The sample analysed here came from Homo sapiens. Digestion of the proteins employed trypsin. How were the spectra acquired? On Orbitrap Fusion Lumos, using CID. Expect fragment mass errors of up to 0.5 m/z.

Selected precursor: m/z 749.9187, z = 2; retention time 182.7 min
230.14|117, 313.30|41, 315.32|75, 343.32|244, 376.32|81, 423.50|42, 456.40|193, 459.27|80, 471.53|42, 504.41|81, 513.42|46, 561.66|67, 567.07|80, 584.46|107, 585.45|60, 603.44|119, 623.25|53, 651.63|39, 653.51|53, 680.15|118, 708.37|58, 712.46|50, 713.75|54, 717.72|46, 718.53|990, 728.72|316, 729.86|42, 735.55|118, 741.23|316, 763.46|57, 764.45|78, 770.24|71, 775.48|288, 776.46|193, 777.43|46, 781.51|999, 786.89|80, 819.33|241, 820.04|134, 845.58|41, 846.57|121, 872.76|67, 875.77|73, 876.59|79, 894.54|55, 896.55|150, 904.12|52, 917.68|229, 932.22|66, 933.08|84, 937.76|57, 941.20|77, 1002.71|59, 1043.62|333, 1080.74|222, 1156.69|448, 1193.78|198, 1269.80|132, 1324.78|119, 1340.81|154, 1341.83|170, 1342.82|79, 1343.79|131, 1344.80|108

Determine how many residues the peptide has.
Its length is 10 residues.

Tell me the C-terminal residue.
That is arginine (R).

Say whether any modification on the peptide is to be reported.
Yes, it carries a TMT 6/10/11-plex tag on the N-terminus.

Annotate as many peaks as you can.
653.51 y5, 781.51 y6 +Q, 896.55 y7 +D, 1043.62 y8 +F, 1156.69 y9 +L, 343.32 b1 +[+229.1629]-L, 456.40 b2 +L, 603.44 b3 +F, 718.53 b4 +D, 846.57 b5 +Q, 917.68 b6 +A, 1080.74 b7 +Y, 1193.78 b8 +L, 1324.78 b9 +M, 763.46 y6-18, 764.45 y6-17, 513.42 y8-18^2, 315.32 a1, 741.23 p-18^2

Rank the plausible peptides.
[+229.1629]-LLFDQAYLMR, probability 99%

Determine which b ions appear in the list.
b1, b2, b3, b4, b5, b6, b7, b8 and b9.

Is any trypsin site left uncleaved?
No missed cleavages.

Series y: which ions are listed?
y5, y6, y7, y8 and y9.